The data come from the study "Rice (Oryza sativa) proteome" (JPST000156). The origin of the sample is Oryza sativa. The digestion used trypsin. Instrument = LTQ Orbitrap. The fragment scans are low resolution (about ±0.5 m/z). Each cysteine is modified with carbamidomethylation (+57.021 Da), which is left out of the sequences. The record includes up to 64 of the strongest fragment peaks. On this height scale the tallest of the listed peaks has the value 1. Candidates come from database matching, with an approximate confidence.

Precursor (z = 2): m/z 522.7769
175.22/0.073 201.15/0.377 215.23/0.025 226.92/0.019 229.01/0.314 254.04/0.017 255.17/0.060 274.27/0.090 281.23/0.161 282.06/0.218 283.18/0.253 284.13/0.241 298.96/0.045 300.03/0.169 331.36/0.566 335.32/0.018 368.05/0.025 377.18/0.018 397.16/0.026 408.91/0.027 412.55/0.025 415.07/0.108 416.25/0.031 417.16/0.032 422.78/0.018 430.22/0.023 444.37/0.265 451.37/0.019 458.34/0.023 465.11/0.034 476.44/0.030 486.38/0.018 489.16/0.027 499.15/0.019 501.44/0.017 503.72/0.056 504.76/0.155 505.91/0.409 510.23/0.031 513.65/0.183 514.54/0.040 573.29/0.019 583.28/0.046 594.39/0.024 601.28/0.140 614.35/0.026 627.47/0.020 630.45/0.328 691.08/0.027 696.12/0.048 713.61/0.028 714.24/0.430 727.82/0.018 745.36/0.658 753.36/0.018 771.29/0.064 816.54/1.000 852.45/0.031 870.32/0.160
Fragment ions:
175.22 y1 +R
274.27 y2 +V
331.36 y3 +G
444.37 y4 +L
630.45 y5 +W
745.36 y6 +D
816.54 y7 +A
408.91 y7²⁺
229.01 b2 +DL
300.03 b3 +A
415.07 b4 +D
601.28 b5 +W
714.24 b6 +L
771.29 b7 +G
870.32 b8 +V
282.06 b3-H2O
397.16 b4-H2O
583.28 b5-H2O
852.45 b8-H2O
201.15 a2
513.65 p-H2O²⁺
416.25 b4 M+1
Rank 1: DLADWLGVR (confidence 99%)
Modified residues: none; Explained intensity: 72%; Cleavages seen: 7 of 8; Residues whose order the peaks leave open: D1-L2